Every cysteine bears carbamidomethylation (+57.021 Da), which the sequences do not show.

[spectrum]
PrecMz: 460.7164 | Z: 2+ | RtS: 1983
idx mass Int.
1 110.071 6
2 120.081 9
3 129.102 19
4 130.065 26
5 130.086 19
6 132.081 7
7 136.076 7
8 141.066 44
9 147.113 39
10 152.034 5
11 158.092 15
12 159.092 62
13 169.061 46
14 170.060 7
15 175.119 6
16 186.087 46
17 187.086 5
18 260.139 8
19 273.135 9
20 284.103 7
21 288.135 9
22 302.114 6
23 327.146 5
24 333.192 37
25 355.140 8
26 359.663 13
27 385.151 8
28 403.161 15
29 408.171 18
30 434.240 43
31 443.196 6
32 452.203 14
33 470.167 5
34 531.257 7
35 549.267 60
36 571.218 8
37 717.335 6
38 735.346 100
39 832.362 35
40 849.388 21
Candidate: ANWDTWK
How sure: 99%
Runners-up: none
Monoisotopic mass: 919.4188 Da
Precursor mass error: -0.6 ppm
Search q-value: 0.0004
Measured neutral mass: 919.418 Da
Order not fixed by the main ion series: none
Assignments:
y1: 147.113
y2: 333.192
y3: 434.240
y4: 549.267
y5: 735.346
y6: 849.388
b2: 186.087
y1-H2O: 129.102
y1-NH3: 130.086
y4-H2O: 531.257
y5-H2O: 717.335
y5-NH3++: 359.663
y6-NH3: 832.362
b2-NH3: 169.061
b3-NH3: 355.140
b4-NH3: 470.167
b5-NH3: 571.218
a2: 158.092
prec-NH3++: 452.203
int TW-CO: 260.139
int TW: 288.135
int WD: 302.114
int WDT-H2O: 385.151
int WDT: 403.161
imm W: 159.092

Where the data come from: Digestion protease: trypsin. Instrument used: Orbitrap Exploris 480. Fragmentation used: HCD.